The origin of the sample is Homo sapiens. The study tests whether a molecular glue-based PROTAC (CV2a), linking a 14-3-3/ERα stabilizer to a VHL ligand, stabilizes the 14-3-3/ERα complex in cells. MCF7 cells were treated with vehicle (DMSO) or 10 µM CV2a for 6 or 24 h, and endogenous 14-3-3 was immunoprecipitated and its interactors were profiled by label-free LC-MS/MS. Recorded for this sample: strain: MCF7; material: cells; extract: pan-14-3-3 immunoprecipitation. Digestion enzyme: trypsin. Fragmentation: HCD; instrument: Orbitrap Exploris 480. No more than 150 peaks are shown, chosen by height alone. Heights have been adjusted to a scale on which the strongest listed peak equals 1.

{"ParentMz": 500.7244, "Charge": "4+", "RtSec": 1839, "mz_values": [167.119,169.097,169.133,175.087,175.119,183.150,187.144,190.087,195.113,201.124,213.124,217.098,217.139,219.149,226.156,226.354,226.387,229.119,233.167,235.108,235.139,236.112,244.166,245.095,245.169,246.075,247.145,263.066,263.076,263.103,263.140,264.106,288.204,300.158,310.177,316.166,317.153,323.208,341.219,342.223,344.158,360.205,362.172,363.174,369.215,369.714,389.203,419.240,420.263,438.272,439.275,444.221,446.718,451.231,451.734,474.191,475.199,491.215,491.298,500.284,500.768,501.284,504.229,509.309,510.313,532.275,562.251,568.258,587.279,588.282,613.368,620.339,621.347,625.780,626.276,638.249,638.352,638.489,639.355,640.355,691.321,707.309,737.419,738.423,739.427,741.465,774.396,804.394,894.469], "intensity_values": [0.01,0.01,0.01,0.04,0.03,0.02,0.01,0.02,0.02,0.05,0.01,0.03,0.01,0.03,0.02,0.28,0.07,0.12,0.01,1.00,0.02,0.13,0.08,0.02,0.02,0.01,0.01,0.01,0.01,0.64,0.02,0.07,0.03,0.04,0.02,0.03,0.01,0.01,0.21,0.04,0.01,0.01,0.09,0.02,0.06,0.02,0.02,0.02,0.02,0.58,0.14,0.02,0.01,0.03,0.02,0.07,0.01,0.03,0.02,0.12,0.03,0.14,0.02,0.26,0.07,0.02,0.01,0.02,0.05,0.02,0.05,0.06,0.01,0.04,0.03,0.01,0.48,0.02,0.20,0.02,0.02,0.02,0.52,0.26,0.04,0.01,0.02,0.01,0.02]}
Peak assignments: 474.191: b4+ | 587.279: b5+ | 625.780: y10++ | 626.276: y10++ isotope | 175.119: y1+ | 568.258: y9++ | 419.240: y3+ | 588.282: b5+ isotope | 707.309: y11++ | 504.229: y8++ | 389.203: y6++ | 446.718: y7++ | 475.199: b4+ isotope
Candidate peptides:
* SRDDLYDQDDSRDFPR, probability 0.90
Mass error: +0.9 ppm
Share of listed intensity explained: 5%
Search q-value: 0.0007
Protein: Lipolysis-stimulated lipoprotein receptor (LSR, Q86X29)
Protein positions: 530-545
Order taken from the database: S1-D4, S11-D13, F14-P15
Looks chimeric with: DFVEAPPPK, 2+, precursor 500.26. Ions: 244.166: y2+ | 263.103: b2+ | 341.219: y3+ | 362.172: b3+ | 438.272: y4+ | 491.215: b4+ | 509.309: y5+ | 562.251: b5+ | 638.352: y6+ | 737.419: y7+